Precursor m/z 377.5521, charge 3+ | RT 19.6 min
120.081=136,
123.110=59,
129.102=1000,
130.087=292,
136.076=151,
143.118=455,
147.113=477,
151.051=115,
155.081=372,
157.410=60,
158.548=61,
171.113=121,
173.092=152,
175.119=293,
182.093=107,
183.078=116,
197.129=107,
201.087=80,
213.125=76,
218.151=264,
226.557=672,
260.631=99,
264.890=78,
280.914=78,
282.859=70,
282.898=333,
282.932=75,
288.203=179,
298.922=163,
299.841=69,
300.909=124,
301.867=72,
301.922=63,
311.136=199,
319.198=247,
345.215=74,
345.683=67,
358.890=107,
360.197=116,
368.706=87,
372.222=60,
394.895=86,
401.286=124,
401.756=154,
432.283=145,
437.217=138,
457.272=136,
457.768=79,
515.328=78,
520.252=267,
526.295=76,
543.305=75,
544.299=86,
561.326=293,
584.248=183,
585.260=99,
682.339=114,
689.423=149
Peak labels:
129.102 → y1-H2O
147.113 → y1
561.326 → y5
130.087 → y1-NH3
218.151 → y2
319.198 → y3
311.136 → b3-H2O
401.756 → y7(2+)
689.423 → y6
432.283 → y4
457.272 → y8-H2O(2+)
183.078 → b2-NH3
682.339 → b6-NH3
182.093 → b2-H2O
544.299 → y5-NH3
457.768 → y8-NH3(2+)
345.215 → y6(2+)
Sequence: QAEIKELTAK (99%)
Mods: none
Elemental formula: C49H87N13O17
Calculated monoisotopic mass: 1129.6343 Da
Backbone bonds with an ion: 7 of 9
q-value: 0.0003
Observed mass: 1129.634 Da
Residues whose order the peaks leave open: Q1-E3

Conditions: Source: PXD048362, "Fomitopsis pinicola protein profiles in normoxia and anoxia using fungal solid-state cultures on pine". The sample was taken from Fomitopsis pinicola. Protease used: trypsin. Measured on Orbitrap Exploris 480.